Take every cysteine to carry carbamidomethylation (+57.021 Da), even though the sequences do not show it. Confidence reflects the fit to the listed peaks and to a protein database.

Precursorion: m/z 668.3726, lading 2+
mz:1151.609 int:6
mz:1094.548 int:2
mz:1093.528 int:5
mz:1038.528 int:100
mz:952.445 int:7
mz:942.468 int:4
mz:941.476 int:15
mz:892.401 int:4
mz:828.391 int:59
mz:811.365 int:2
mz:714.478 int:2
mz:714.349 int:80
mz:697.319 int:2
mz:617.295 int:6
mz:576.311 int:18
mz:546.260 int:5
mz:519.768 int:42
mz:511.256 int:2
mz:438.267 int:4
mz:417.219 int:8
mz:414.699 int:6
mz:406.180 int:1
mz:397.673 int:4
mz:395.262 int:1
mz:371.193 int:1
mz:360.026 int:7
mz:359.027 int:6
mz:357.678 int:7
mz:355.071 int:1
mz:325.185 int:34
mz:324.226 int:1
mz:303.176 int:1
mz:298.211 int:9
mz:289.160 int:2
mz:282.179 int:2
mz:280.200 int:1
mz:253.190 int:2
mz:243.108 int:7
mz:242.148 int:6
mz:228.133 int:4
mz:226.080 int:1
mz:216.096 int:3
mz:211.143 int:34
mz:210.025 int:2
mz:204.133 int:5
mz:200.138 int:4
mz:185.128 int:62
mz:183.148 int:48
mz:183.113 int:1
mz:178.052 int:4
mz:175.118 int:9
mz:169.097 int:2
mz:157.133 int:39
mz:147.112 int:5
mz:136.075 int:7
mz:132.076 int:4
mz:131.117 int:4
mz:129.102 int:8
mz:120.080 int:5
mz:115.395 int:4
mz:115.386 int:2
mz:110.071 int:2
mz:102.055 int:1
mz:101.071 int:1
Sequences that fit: {"AILPINPAENQR": "99%"}
Elemental formula: C58H98N18O18
Calculated mass: 1334.7306 Da
Mass error: -0.0 ppm
Share of listed intensity explained: 84%
Bonds covered: 10 of 11
Precursor neutral mass: 1334.731 Da
Order not fixed by the main ion series: A1-I2
Marked peaks: y1 at 175.12 | y2 at 303.18 | y3 at 417.22 | y4 at 546.26 | y5 at 617.30 | y6 at 714.35 | y6^2 at 357.68 | y7 at 828.39 | y7^2 at 414.70 | y8 at 941.48 | y9 at 1038.53 | y9^2 at 519.77 | y10 at 1151.61 | y10^2 at 576.31 | b2 at 185.13 | b3 at 298.21 | b4 at 395.26 | y6-17 at 697.32 | y7-17 at 811.37 | y9-17^2 at 511.26 | b3-18 at 280.20 | a2 at 157.13 | internal PA at 169.10 | internal LP-28 at 183.15 | internal IN-28 at 200.14 | internal LP at 211.14 | internal IN at 228.13 | internal NQ at 243.11 | internal ILP at 324.23 | internal PIN at 325.19 | internal LPIN at 438.27 | Q immonium at 101.07 | E immonium at 102.06

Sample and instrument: Species listed for the study: Dictyostelium discoideum and Salmonella enterica subsp. enterica serovar Typhimurium str. 14028S. Recorded for this sample: fraction: gel slice 3. Peptides were produced with trypsin as the protease. Recorded with HCD fragmentation (instrument: Q Exactive).